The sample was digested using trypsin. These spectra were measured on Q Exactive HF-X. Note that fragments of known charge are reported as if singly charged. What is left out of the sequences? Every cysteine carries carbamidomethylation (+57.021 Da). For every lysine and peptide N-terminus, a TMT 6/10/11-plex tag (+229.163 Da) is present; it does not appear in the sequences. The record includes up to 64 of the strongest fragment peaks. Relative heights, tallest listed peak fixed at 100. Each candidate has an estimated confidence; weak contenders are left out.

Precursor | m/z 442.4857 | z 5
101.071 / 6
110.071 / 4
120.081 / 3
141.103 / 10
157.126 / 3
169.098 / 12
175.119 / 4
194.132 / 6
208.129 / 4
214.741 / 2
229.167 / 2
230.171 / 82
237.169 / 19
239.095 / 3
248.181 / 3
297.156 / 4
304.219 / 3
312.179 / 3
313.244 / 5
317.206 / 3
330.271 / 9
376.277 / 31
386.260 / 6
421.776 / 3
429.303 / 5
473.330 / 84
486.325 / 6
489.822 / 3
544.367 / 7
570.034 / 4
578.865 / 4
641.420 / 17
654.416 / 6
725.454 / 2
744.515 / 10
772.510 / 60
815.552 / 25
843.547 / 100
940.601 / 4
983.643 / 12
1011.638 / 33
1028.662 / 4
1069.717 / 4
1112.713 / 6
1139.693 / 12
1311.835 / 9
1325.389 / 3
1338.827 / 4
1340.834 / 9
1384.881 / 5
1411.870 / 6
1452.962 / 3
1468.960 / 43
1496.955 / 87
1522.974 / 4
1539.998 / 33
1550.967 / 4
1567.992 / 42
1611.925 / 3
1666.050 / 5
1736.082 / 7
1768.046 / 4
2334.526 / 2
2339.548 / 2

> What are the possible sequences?
GQKAPAQKAPAPK
Estimated confidence: confident, 99%

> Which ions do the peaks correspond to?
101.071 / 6 imm. Q
110.071 / 4 none
120.081 / 3 none
141.103 / 10 internal AP-CO
157.126 / 3 none
169.098 / 12 internal AP
175.119 / 4 none
194.132 / 6 none
208.129 / 4 none
214.741 / 2 none
229.167 / 2 none
230.171 / 82 whole tag
237.169 / 19 y2²⁺
239.095 / 3 none
248.181 / 3 none
297.156 / 4 internal PAQ
304.219 / 3 none
312.179 / 3 none
313.244 / 5 none
317.206 / 3 none
330.271 / 9 none
376.277 / 31 y1
386.260 / 6 none
421.776 / 3 none
429.303 / 5 internal KA
473.330 / 84 y2
486.325 / 6 internal QK
489.822 / 3 none
544.367 / 7 y3
570.034 / 4 none
578.865 / 4 none
641.420 / 17 y4
654.416 / 6 internal QKAP
725.454 / 2 internal PAQKA
744.515 / 10 a3
772.510 / 60 b3
815.552 / 25 a4
843.547 / 100 b4
940.601 / 4 b5
983.643 / 12 a6
1011.638 / 33 b6
1028.662 / 4 none
1069.717 / 4 y6
1112.713 / 6 none
1139.693 / 12 b7
1311.835 / 9 none
1325.389 / 3 none
1338.827 / 4 none
1340.834 / 9 none
1384.881 / 5 none
1411.870 / 6 none
1452.962 / 3 none
1468.960 / 43 a8
1496.955 / 87 b8
1522.974 / 4 none
1539.998 / 33 a9
1550.967 / 4 b9-NH3
1567.992 / 42 b9
1611.925 / 3 none
1666.050 / 5 none
1736.082 / 7 b11
1768.046 / 4 none
2334.526 / 2 none
2339.548 / 2 none

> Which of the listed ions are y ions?
y1, y2, y3, y4 and y6.

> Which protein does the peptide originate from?
Large ribosomal subunit protein eL14 (RPL14, P50914), residues 197 to 209.

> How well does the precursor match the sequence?
That is an error of -0.2 ppm, since the calculated m/z is 442.4858.